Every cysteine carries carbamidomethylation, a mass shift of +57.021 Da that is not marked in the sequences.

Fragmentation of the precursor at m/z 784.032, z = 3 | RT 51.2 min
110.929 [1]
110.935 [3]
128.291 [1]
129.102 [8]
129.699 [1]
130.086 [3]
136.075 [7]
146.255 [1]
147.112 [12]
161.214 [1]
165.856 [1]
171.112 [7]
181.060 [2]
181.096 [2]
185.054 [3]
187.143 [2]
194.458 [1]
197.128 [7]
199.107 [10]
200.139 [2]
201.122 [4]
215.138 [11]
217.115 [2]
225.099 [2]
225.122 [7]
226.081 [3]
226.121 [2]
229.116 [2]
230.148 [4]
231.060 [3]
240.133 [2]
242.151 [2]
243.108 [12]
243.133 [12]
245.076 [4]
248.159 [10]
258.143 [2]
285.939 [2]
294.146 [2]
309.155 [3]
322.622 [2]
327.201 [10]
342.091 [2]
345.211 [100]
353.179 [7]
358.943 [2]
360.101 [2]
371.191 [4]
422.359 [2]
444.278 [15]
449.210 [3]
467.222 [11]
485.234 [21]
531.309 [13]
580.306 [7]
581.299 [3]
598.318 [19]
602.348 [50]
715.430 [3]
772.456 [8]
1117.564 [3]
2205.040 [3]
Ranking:
  [+43.0058]-AKQNLYDLDEDDDGIASVPTK | fairly confident
PTMs: carbamylation on the N-terminus; Bond coverage: 8 of 20; Source protein: Polymerase delta-interacting protein 3 (POLDIP3, Q9BY77); Protein's organism: Homo sapiens; Precursor neutral mass: 2349.074 Da; Order not fixed by the main ion series: A1-D13
Fragment assignments:
ion	m/z
y(1)	147.112
y(2)	248.159
y(3)	345.211
y(4)	444.278
y(5)	531.309
y(6)	602.348
y(7)	715.430
y(8)	772.456
y(1)-H2O	129.102
y(1)-NH3	130.086
y(2)-H2O	230.148
y(3)-H2O	327.201
b(5)-NH3	581.299
internal GI	171.112
internal PT-H2O	181.096
internal VP	197.128
internal PT	199.107
internal DL-CO	201.122
internal DL	229.116
internal DD	231.060
internal ASV-H2O	240.133
internal GIA	242.151
internal QN	243.108
internal DE	245.076
internal ASV	258.143
internal DED-H2O	342.091
internal DED	360.101
imm(Y)	136.075

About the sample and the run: The sample material stems from Homo sapiens. Fragmentation type: HCD.